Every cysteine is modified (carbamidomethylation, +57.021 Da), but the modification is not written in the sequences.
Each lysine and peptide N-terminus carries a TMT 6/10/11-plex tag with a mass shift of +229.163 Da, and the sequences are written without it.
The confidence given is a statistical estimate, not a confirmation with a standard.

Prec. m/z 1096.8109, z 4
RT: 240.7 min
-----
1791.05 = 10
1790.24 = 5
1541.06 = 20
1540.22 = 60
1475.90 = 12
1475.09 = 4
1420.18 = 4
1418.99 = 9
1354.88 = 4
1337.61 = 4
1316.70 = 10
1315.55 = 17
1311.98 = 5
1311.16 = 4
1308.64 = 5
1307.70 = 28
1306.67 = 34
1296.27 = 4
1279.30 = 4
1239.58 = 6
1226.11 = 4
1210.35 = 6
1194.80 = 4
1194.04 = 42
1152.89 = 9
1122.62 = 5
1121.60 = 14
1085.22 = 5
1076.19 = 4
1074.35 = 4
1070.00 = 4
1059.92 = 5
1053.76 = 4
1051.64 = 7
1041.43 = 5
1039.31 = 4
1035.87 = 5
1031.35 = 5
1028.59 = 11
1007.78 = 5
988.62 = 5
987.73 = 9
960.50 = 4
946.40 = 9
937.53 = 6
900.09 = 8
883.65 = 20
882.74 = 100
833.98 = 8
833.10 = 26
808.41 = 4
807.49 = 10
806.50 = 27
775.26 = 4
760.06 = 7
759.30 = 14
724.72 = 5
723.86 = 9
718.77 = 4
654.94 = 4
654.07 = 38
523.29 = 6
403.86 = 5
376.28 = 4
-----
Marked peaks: 376.28 -> y1, 523.29 -> y2, 806.50 -> y4, 403.86 -> y4(2+), 937.53 -> y5, 1051.64 -> y6, 1306.67 -> y9, 654.07 -> y9(2+), 1311.16 -> y21(2+), 723.86 -> b9(2+), 759.30 -> b10(2+), 833.10 -> b11(2+), 882.74 -> b12(2+), 987.73 -> b14(2+), 1031.35 -> b15(2+), 1059.92 -> b16(2+), 1152.89 -> b17(2+), 1210.35 -> b18(2+), 1296.27 -> b20(2+), 1418.99 -> b22(2+), 1540.22 -> b24(2+), 807.49 -> y4 isotope, 1307.70 -> y9 isotope
Assignment: KIGYNPDTVAFVPISGWN[+0.9840]GDNMLEPSANMPWFK
How sure: 80%
Observed mass: 4383.214 Da

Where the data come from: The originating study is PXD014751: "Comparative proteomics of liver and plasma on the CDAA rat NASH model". Sample source (organism): Rattus norvegicus. Sample details: strain: Han Wistar (RjHan:WI); time: 12 weeks on diet; diet: CDAA and CSAA animals mixed in one TMT plex. Protease: trypsin. Fragmentation was carried out by CID, with Orbitrap Fusion Lumos as the instrument. MS2 resolution: low (0.5 m/z tolerance).